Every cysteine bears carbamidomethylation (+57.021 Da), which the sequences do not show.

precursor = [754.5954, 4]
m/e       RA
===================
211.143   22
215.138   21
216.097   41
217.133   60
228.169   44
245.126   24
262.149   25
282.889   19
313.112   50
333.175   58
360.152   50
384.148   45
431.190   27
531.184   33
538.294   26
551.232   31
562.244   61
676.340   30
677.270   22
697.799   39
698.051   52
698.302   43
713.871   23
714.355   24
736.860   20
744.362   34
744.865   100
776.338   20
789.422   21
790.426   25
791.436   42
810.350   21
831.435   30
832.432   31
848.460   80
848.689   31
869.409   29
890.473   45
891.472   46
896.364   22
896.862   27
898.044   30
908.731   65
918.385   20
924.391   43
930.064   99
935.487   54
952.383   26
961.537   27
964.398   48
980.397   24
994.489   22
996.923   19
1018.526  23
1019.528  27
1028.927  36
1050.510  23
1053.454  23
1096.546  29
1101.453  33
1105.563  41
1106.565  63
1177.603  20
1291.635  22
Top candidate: KVPFDASTLHQSDAM(+15.99)AAQHGMVDGGDGEK
ID confidence: 90%
PTMs: oxidation on M15; Chemical formula: C125H195N37O46S2; Theoretical neutral mass: 3014.3498 Da; Error: +0.9 ppm; Share of listed intensity explained: 35%; Backbone bonds with an ion: 11 of 28; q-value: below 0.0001; Taxon: Sparus aurata; Residues the ladder does not order: K1-V2, P3-F4, A6-L9, H10-Q11, S12-Q18, G20-M21, G24-D26, G27-K29
Labelled peaks: 930.064 y27+++ | 562.244 y6 | 333.175 y3 | 698.051 y27++++ iso1 | 360.152 int PFD | 964.398 y10 | 228.169 b2 | 698.302 y27++++ iso2 | 697.799 y27++++ | 1028.927 y20++ | 1101.453 y11 | 848.689 y25+++ | 551.232 y11++ | 896.862 y18++ iso1 | 431.190 int PFDA | 896.364 y18++ | 677.270 y7 | 211.143 b2-NH3 | 810.350 y24+++ | 776.338 y8 | 996.923 y20-CH4SO++

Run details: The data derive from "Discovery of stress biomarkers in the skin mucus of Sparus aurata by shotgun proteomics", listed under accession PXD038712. Source organism: Sparus aurata. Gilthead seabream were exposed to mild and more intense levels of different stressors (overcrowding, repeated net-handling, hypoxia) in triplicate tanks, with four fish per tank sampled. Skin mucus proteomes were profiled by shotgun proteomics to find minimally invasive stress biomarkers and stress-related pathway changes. Sample conditions: material: skin mucus; treatment: hypoxia. Proteins were proteolysed with trypsin. Spectra were acquired on Q Exactive.